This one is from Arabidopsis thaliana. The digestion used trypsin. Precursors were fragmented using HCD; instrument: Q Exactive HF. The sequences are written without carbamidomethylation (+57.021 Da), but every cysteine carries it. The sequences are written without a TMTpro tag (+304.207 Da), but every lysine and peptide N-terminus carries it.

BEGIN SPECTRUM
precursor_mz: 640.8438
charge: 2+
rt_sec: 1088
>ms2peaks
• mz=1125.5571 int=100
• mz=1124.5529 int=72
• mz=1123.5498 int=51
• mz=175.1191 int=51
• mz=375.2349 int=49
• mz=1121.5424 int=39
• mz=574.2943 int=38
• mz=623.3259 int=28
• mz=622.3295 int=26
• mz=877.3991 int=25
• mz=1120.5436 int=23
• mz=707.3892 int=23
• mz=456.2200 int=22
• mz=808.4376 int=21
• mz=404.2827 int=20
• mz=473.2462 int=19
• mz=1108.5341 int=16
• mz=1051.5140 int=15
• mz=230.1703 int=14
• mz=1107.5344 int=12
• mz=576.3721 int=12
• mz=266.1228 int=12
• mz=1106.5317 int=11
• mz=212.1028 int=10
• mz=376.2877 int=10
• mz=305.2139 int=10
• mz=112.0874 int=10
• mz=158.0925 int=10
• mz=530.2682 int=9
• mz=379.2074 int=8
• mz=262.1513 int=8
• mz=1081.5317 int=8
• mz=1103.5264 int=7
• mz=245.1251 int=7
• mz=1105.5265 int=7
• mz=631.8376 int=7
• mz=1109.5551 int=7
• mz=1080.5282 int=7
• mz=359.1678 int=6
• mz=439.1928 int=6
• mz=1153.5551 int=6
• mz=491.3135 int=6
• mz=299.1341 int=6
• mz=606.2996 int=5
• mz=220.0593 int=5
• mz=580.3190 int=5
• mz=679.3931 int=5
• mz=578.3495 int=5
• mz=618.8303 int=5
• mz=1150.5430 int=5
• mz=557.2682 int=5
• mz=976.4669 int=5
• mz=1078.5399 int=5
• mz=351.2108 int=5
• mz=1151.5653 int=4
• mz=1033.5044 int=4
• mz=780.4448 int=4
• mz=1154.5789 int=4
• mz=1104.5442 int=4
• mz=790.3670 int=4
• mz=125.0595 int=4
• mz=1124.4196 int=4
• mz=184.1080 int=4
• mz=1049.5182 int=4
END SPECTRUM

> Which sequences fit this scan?
VSSETPNSR
Est. probability: 99%

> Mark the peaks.
- y1+, 175.1191
- y2+, 262.1513
- y4+, 473.2462
- y5+, 574.2943
- y7+, 790.3670
- y8+, 877.3991
- b1+, 404.2827
- b2+, 491.3135
- b3+, 578.3495
- b4+, 707.3892
- b5+, 808.4376
- y1-NH3+, 158.0925
- y2-NH3+, 245.1251
- y3-NH3+, 359.1678
- y4-NH3+, 456.2200
- y5-NH3+, 557.2682
- a1+, 376.2877
- a4+, 679.3931
- a5+, 780.4448
- parent-H2O++, 631.8376
- PNS internal, 299.1341
- immonium R-NH3, 112.0874
- whole tag, 305.2139